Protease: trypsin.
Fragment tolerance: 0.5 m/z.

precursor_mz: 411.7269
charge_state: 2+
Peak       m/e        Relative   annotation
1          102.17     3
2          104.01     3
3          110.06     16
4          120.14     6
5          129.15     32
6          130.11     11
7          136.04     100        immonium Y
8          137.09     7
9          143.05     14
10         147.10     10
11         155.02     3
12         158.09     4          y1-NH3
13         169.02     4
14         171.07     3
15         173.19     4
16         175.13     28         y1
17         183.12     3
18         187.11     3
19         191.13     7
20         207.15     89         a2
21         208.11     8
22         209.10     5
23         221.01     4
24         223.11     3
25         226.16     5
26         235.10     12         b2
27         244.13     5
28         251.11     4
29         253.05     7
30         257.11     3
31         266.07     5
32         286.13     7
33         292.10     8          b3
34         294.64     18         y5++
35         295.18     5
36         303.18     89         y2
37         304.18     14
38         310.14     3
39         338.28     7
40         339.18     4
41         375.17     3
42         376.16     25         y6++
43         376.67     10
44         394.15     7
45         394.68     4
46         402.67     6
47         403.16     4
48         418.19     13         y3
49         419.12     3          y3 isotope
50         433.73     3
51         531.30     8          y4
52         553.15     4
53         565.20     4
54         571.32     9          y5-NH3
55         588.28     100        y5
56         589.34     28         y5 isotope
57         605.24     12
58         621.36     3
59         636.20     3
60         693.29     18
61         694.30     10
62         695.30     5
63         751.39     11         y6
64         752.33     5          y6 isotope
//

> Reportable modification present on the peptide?
Negative.

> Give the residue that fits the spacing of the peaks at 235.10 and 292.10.
They sit 57.00 apart, and that matches glycine (G) (residue mass 57.02).

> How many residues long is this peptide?
Its length is 7 residues.

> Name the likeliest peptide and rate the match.
AYGLDKR
Confidence: 99%

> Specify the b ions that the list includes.
b2 and b3.

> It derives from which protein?
Endoplasmic reticulum chaperone BiP (HSPA5, P11021), residues 208 to 214.

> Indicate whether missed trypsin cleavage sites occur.
1 missed, following K6.

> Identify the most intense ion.
m/z 136.04 = immonium Y; the immonium ion of tyrosine.